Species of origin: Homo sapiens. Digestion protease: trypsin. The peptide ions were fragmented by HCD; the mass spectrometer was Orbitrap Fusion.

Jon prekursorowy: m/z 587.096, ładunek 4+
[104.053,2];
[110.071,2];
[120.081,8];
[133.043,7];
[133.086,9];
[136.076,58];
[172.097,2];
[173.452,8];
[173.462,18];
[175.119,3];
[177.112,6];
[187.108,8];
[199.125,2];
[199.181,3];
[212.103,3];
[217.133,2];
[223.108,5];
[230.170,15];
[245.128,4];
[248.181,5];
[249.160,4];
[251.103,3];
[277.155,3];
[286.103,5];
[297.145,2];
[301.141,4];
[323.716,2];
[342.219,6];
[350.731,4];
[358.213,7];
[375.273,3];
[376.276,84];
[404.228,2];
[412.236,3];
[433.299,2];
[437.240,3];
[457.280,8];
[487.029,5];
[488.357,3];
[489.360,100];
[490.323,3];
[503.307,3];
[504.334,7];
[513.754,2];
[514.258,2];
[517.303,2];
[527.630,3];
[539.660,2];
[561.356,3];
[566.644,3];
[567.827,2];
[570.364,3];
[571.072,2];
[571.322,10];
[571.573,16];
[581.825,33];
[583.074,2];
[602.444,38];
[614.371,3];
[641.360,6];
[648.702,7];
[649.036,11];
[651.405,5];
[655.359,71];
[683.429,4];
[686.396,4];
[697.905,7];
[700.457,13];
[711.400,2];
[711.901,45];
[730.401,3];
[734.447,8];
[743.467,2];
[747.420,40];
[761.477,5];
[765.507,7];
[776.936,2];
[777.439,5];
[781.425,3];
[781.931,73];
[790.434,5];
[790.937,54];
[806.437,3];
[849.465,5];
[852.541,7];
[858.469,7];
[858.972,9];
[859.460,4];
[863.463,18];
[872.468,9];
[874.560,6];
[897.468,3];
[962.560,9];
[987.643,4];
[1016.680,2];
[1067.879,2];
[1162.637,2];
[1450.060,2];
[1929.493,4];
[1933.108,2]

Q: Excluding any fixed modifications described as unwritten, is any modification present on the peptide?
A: Modified: yes (a TMT 6/10/11-plex tag on the N-terminus and a TMT 6/10/11-plex tag on K16).

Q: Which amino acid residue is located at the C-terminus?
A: Lysine, K.

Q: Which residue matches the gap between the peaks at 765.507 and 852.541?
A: Difference 87.034, in line with serine (S) (residue mass 87.032).

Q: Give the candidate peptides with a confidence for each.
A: (tmt)-ERPPNPIEFLASYLLK(tmt) (confidence 0.99)

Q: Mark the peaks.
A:
y1	376.276
y2	489.360
y3	602.444
y4	765.507
y5	852.541
b5^2+	412.236
b7^2+	517.303
b8	1162.637
b8^2+	581.825
b9^2+	655.359
b10^2+	711.901
b11^2+	747.420
b12^2+	790.937
b13^2+	872.468
b5-17	806.437
b12-18^2+	781.931
b13-18^2+	863.463
int(PN)	212.103
int(SY-28)	223.108
int(YL-28)	249.160
int(SY)	251.103
int(YL)	277.155
imm(F)	120.081
imm(Y)	136.076
cleaved tag	230.170

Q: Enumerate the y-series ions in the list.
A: y1, y2, y3, y4 and y5.